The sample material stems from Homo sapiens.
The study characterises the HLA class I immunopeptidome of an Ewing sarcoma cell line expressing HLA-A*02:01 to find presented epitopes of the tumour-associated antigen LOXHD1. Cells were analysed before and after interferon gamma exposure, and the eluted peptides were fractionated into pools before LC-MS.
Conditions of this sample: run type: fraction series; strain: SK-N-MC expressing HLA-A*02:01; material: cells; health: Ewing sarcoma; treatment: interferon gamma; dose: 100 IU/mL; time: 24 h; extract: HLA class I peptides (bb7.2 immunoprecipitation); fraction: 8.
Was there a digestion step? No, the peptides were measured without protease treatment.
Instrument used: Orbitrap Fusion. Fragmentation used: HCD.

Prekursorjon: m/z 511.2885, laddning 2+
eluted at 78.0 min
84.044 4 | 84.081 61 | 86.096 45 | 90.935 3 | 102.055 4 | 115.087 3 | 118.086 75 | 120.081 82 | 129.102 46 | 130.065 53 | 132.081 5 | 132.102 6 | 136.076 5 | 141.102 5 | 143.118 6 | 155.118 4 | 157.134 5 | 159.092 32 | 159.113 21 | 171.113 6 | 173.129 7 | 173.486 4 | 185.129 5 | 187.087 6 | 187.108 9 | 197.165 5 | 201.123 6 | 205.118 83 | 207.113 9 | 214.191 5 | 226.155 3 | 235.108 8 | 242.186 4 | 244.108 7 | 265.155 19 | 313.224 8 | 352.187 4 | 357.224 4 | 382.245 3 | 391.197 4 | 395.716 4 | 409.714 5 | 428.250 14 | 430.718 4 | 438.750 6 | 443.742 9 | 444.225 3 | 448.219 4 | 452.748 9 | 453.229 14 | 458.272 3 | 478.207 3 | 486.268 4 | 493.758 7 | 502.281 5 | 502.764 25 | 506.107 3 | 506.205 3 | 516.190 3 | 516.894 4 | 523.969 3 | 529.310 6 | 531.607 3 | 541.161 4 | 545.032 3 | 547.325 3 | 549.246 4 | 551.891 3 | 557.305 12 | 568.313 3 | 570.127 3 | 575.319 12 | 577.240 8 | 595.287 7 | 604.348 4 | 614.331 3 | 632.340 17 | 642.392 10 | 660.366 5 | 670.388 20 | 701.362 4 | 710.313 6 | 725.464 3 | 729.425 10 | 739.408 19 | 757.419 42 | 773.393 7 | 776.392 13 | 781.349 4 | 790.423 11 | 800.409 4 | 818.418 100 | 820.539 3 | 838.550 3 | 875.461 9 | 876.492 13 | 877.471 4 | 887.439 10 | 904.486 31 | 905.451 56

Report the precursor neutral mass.
(m/z − 1.00728) × 2 = 1020.562 Da.

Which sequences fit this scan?
SLREALSFV (secure)

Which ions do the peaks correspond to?
immonium E-H2O 84.04
immonium L/I 86.10
immonium E 102.06
y(1) 118.09
immonium F 120.08
a(2) 173.13
b(2) 201.12
y(2) 265.16
y(3) 352.19
b(3) 357.22
b(8)-H2O++ 443.74
b(8)++ 452.75
a(4) 458.27
b(4) 486.27
precursor-H2O++ 502.28
a(5) 529.31
b(5) 557.31
a(6) 642.39
b(6) 670.39
a(7) 729.43
b(7)-H2O 739.41
b(7) 757.42
a(8) 876.49
b(8) 904.49
Another precursor seems to contribute: KIADFGWSV/2 at m/z 511.77, with y(2) 205.12, b(2) 242.19, b(3) 313.22, y(3) 391.20, b(4) 428.25, y(4) 448.22, b(5) 575.32, y(5) 595.29, b(6) 632.34, y(6) 710.31, y(7) 781.35, b(7) 818.42, b(8) 905.45